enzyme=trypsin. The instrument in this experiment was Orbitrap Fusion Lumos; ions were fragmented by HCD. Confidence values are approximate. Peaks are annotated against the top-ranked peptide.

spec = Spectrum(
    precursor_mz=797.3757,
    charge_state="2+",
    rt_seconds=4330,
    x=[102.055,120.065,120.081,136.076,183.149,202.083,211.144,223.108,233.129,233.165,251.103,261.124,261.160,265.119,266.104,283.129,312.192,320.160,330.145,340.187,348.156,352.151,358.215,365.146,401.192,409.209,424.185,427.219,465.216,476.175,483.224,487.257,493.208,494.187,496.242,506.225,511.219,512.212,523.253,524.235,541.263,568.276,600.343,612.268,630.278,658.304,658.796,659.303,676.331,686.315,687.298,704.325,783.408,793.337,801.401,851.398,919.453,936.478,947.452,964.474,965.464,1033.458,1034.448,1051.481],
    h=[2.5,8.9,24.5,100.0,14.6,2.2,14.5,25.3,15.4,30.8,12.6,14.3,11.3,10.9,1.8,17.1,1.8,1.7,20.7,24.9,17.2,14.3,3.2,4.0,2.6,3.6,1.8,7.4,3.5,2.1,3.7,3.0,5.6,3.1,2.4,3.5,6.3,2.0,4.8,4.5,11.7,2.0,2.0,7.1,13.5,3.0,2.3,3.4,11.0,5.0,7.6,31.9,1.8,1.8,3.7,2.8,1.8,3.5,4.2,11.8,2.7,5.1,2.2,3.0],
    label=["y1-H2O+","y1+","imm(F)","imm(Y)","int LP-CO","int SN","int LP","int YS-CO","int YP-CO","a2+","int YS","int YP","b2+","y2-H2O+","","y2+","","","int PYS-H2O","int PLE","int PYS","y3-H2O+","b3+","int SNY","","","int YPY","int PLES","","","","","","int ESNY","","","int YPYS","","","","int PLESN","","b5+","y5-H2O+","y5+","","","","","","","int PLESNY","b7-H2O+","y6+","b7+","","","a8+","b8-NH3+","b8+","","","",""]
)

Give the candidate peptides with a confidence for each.
1) FLPLESNYPYSYT | 0.99

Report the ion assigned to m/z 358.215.
m/z 358.215 is assigned as b3+, that is, the first 3 residues (FLP), charge 1+.

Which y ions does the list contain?
y1, y2, y5 and y6.